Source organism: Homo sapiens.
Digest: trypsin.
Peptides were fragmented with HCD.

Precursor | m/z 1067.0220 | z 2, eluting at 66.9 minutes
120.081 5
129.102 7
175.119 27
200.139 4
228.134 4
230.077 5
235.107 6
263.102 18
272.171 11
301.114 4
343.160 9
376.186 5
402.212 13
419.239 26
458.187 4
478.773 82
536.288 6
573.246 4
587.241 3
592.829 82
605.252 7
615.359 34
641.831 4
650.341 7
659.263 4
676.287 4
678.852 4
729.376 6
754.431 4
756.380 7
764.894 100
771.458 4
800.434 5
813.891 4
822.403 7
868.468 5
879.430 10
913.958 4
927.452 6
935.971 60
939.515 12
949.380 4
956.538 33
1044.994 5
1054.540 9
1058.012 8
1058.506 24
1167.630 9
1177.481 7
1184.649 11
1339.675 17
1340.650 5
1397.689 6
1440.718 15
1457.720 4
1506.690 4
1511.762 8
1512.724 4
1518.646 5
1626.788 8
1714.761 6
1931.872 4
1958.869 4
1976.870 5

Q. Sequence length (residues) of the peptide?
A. A total of 19 residues.

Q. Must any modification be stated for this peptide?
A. No reportable modification.

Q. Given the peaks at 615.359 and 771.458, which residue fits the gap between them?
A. A difference of 156.099 is observed; it matches arginine (R), residue mass 156.101.

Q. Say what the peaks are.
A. 120.081: Imm-F; 175.119: y1; 200.139: internal IN-CO; 228.134: internal IN; 230.077: internal ND; 235.107: a2; 263.102: b2; 301.114: internal NDA; 343.160: internal DIN; 376.186: b3; 402.212: y3-NH3; 419.239: y3; 458.187: internal DIND; 536.288: y9(2+); 587.241: b5-H2O; 592.829: y10(2+); 605.252: b5; 615.359: y5; 641.831: y11-NH3(2+); 650.341: y11(2+); 659.263: b6-NH3; 676.287: b6; 678.852: y12(2+); 729.376: y13(2+); 754.431: y6-NH3; 756.380: y14-NH3(2+); 764.894: y14(2+); 771.458: y6; 813.891: y15-NH3(2+); 822.403: y15(2+); 868.468: y7-NH3; 879.430: y16(2+); 927.452: y17-NH3(2+); 935.971: y17(2+); 939.515: y8-NH3; 949.380: b9; 956.538: y8; 1054.540: y9-NH3; 1058.012: precursor-H2O(2+); 1058.506: precursor-NH3(2+); 1167.630: y10-NH3; 1184.649: y10; 1339.675: y12-NH3; 1440.718: y13-NH3; 1511.762: y14-NH3; 1626.788: y15-NH3

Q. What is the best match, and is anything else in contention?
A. FDINDATGDLDANRPVPFR
P(correct): 99%
Alternatives: none

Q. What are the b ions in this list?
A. b2, b3, b5, b6 and b9.

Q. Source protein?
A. Transformation/transcription domain-associated protein (TRRAP, Q9Y4A5), residues 3712 to 3730.

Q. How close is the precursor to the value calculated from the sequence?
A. A theoretical m/z of 1067.0216 puts the error at +0.4 ppm.